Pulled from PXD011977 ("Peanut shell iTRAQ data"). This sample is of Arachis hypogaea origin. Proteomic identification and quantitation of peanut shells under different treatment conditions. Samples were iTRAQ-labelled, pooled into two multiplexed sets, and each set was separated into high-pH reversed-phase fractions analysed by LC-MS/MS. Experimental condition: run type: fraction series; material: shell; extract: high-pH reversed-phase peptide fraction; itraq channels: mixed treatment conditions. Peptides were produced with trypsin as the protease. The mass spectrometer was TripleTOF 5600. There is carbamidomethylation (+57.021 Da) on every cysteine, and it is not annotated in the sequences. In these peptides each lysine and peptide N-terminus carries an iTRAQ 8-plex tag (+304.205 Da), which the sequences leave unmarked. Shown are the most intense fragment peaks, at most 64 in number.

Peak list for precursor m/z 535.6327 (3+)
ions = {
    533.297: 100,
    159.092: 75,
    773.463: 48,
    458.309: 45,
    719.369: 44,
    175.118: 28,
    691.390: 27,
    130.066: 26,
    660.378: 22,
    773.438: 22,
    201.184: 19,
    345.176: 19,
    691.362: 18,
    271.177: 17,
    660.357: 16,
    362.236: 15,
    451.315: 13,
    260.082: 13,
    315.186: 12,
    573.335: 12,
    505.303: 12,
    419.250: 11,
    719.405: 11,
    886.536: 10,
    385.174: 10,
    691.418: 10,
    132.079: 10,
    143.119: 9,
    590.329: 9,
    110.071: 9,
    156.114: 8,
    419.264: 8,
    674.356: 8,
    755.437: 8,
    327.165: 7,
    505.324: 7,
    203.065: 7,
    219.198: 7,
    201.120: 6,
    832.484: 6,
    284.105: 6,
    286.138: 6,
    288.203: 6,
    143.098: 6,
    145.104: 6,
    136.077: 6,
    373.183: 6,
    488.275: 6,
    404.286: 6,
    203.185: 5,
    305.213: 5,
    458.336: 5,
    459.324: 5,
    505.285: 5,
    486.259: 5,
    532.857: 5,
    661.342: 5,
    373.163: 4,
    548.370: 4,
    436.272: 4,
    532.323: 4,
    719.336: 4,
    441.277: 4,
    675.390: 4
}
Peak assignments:
mz,ion
175.118,y1
288.203,y2
458.309,y4
573.335,y5
660.357,y6
773.463,y7
886.536,y8
362.236,b1
419.250,b2
533.297,b3
719.369,b4
832.484,b5
271.177,y2-NH3
441.277,y4-NH3
755.437,y7-H2O
505.303,a3
691.390,a4
201.120,int. LS
203.065,int. SD
286.138,int. DGL
159.092,W immonium
305.213,cleaved tag
What it could be:
1. GGNWILSDGLLR	99%
Mods: only the fixed ones
Mass error: -14.1 ppm
Intensity explained: 57%
Observed mass: 1603.876 Da
Order not shown by the fragments: G9-L10